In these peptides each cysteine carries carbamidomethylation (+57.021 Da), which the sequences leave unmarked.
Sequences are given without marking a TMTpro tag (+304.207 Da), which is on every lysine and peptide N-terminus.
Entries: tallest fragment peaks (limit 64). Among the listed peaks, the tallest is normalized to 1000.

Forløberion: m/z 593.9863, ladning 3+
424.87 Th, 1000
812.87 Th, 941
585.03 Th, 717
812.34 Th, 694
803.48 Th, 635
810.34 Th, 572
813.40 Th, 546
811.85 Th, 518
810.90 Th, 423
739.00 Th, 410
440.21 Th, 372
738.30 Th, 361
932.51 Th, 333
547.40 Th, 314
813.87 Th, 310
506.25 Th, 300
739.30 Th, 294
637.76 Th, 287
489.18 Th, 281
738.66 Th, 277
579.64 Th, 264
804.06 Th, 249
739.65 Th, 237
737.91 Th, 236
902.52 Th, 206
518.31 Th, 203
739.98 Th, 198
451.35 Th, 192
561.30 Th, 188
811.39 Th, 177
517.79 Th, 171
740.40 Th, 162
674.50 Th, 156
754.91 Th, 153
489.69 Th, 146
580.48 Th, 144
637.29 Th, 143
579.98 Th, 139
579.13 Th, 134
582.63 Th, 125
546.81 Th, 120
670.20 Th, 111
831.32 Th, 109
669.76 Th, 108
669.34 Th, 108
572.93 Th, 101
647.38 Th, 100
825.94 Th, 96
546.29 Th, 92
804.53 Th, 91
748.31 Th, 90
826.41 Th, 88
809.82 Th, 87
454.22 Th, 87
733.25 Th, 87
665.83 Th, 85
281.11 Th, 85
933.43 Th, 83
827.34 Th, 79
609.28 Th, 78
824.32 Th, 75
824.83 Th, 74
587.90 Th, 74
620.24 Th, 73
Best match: QQIEEWRPAYR
Conf.: 50%
Alternative assignments: QQLEEWRPAYR - 50%
Mass alone cannot separate the I and L versions.
Precursor neutral mass: 1778.937 Da
Marked peaks, assuming the first: 424.87 y6++, 489.18 y7++ or y4-NH3, 506.25 y4, 561.30 b2, 587.90 precursor-H2O+++, 637.76 b7++, 674.50 b3 or y10++, 803.48 b4 or b10++, 932.51 b5, 933.43 b5 iso1

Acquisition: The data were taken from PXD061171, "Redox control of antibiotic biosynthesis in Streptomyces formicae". Sample from Streptomyces formicae. Conditions of this sample: material: whole-cell biomass; medium: SFM agar; time: 5 days growth. Digestion protease: trypsin. Run on Orbitrap Eclipse, fragmented with CID. MS2 resolution: low (0.5 m/z tolerance).